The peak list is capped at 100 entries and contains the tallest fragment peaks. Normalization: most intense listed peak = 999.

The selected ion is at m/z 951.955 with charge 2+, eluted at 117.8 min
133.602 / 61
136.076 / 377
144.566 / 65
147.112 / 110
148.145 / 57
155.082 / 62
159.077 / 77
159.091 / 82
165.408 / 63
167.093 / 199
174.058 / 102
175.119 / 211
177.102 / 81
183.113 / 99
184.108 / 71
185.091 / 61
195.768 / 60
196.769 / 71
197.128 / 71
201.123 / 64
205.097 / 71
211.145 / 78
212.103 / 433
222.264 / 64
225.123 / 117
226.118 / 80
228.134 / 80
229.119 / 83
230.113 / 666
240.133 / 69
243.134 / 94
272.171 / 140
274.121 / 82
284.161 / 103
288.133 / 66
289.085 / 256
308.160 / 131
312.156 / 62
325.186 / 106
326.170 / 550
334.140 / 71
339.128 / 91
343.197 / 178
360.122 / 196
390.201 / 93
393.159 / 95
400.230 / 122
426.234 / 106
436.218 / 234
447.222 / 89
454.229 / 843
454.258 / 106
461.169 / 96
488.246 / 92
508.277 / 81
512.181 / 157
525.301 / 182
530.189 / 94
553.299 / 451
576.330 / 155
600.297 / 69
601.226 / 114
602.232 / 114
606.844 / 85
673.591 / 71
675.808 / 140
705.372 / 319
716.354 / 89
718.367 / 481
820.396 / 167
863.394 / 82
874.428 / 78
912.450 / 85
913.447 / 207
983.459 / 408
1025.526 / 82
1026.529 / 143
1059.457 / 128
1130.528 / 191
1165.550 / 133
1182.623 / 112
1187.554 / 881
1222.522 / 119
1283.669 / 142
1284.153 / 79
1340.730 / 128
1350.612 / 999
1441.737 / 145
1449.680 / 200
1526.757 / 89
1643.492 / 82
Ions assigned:
y1 +K 147.112
y4 +C(cam)LR 576.330
y5 +E 705.372
y6 +D 820.396
y7 +Y 983.459
y8 +F 1130.528
y9 +G 1187.554
y10 +Y 1350.612
y10++ 675.808
y11 +V 1449.680
b2 +(pyro)-QI 225.123
b3 +T 326.170
b4 +Q 454.229
b5 +V 553.299
b6 +Y 716.354
b3-H2O 308.160
b4-H2O 436.218
a2 197.128
a4 426.234
a5 525.301
int GF-CO 177.102
int GF 205.097
int TQ-H2O 212.103
int QV 228.134
int TQ 230.113
int C(cam)L 274.121
int ITQ-H2O 325.186
int ITQ 343.197
Imm-Y 136.076
Best candidate: (pyro)-QITQVYGFYDEC(cam)LRK (confidence 99%)
Molecular formula: C86H127N21O26S; Matched intensity: 56%; Bonds covered: 11 of 14; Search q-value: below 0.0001; Measured neutral mass: 1901.895 Da; Residues whose order the peaks leave open: Q1-I2, C12-R14

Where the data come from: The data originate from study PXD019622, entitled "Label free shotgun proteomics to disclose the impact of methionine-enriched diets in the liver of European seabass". The sample material stems from Dicentrarchus labrax. Sample details: material: liver; time: 85 days of feeding. Proteolysis was carried out with trypsin. Data were collected on Q Exactive.